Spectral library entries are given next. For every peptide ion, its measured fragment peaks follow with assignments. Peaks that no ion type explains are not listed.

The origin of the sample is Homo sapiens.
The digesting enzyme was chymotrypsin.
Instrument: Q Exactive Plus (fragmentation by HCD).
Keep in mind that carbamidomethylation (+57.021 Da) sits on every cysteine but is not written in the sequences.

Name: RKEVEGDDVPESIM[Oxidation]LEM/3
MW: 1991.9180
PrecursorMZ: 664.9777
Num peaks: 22
102.055 33 immonium E
104.053 24 immonium M
150.058 68 y1
261.090 68 y2-H2O
279.100 16 y2
286.140 100 int. VEG
296.122 32 int. PES-H2O
314.133 31 int. PES
390.169 25 int. M[Oxidation]LE
465.218 41 b8^2+
514.754 38 b9^2+
574.251 28 int. PESIM[Oxidation]
627.799 31 b11^2+
662.311 65 b12-H2O^2+
671.318 75 b12^2+
718.852 44 b13-H2O^2+
727.859 47 b13^2+
801.374 56 b14^2+
814.405 14 b7
929.428 46 b8
965.428 13 y8
1028.499 80 b9
Chance of being right: 0.99

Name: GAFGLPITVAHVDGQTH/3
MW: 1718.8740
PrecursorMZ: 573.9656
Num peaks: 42
101.071 11 a2
110.071 23 immonium H
120.081 100 immonium F
129.066 7 b2
143.118 5 int. GL-CO
156.077 45 y1
171.112 3 int. GL
177.102 3 int. FG-CO
183.149 35 int. LP-CO
205.097 14 int. FG
211.144 18 int. LP
239.114 4 y2-H2O
257.124 13 y2
268.165 5 int. GLP
276.134 10 b3
294.181 8 int. PIT-H2O
305.160 8 a4
312.191 18 int. PIT
333.155 21 b4
397.181 5 y7^2+
411.259 5 int. PITV
418.244 20 a5
432.700 5 y8^2+
442.204 13 y4
446.239 6 b5
482.234 4 y9^2+
482.298 6 int. PITVA
532.759 26 y10^2+
557.230 13 y5
589.302 7 y11^2+
619.355 6 int. PITVAH
628.822 10 y12-H2O^2+
637.827 64 y12^2+
656.299 15 y6
694.371 3 y13^2+
722.880 6 y14^2+
793.357 23 y7
864.394 22 y8
963.463 9 y9
1064.511 19 y10
1177.603 4 y11
1274.647 3 y12
Chance of being right: 0.99